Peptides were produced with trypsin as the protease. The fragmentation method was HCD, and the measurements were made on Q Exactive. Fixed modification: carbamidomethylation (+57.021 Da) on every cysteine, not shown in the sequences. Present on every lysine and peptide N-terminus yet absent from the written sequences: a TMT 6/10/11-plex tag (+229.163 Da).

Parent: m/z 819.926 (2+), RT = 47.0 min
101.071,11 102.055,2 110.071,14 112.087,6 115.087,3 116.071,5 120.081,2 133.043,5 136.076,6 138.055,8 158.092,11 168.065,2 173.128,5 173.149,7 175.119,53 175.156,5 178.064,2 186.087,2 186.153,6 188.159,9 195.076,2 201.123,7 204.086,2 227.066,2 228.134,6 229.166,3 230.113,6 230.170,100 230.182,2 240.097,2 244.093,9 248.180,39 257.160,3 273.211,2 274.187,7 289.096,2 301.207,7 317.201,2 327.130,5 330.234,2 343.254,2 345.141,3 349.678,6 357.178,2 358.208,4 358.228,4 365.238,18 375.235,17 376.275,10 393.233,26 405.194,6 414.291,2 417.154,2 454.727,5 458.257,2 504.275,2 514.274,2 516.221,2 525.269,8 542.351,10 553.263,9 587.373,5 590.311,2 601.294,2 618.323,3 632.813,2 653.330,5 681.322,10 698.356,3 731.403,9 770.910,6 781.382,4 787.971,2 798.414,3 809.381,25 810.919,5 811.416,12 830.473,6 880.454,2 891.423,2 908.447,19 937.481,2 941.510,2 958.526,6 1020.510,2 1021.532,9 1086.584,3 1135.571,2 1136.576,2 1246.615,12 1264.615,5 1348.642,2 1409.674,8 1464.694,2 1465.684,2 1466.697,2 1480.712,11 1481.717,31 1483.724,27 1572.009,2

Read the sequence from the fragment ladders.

With m/z 819.926 and charge 2+, the precursor has a neutral mass of 1637.837 Da.

Stepping through the y ions from the C-terminus, beginning from water plus a proton (19.018):
y1 175.119: +156.101 = R
y2 274.187: +99.068 = V
y3 375.235: +101.048 = T
y4 504.275: +129.040 = E
y5 618.323: +114.048 = N
y6 731.403: +113.080 = L/I
y7 830.473: +99.070 = V
y8 958.526: +128.053 = Q
y9 1086.584: +128.058 = Q
y10 1246.615: +160.031 = C(+57.02)
Gap from the last y ion to MH+: 392.23 = Y with the terminal +229.16

b fragments, read from the N-terminus, starting with one proton (1.007):
b1 393.233: +392.226 = Y with the terminal +229.16
b2 553.263: +160.030 = C(+57.02)
b3 681.322: +128.059 = Q
b4 809.381: +128.059 = Q
b5 908.447: +99.066 = V
b6 1021.532: +113.085 = L/I
b7 1135.571: +114.039 = N
b8 1264.615: +129.044 = E
Beyond the last b ion, up to the whole peptide (MH+, less water): 356.22 = a gap that this step does not resolve

The matched peptide is YCQQVLNETVR, calculated mass 1637.840 Da. The ladders do not distinguish L from I.

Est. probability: 0.99
Annotation:
ion	m/z
y_1	175.119
y_2	274.187
y_3	375.235
y_4	504.275
y_5	618.323
y_6	731.403
y_7	830.473
y_8	958.526
y_9	1086.584
y_10	1246.615
b_1	393.233
b_2	553.263
b_3	681.322
b_4	809.381
b_5	908.447
b_6	1021.532
b_7	1135.571
b_8	1264.615
y_1-NH3	158.092
y_2-NH3	257.160
y_3-NH3	358.208
y_5-NH3	601.294
y_8-NH3	941.510
b_5-NH3	891.423
b_9-NH3	1348.642
a_1	365.238
a_2	525.269
a_3	653.330
a_4	781.382
a_5	880.454
prec-H2O(2+)	810.919
prec-NH3(2+)	811.416
internal NET-H2O	327.130
internal NET	345.141
internal LNE	357.178
internal CQQ	417.154
internal CQQV	516.221
immonium Q	101.071
immonium E	102.055
immonium R-NH3	112.087
immonium C(cam)	133.043
immonium Y	136.076
tag ion	230.170
b_7 13C	1136.576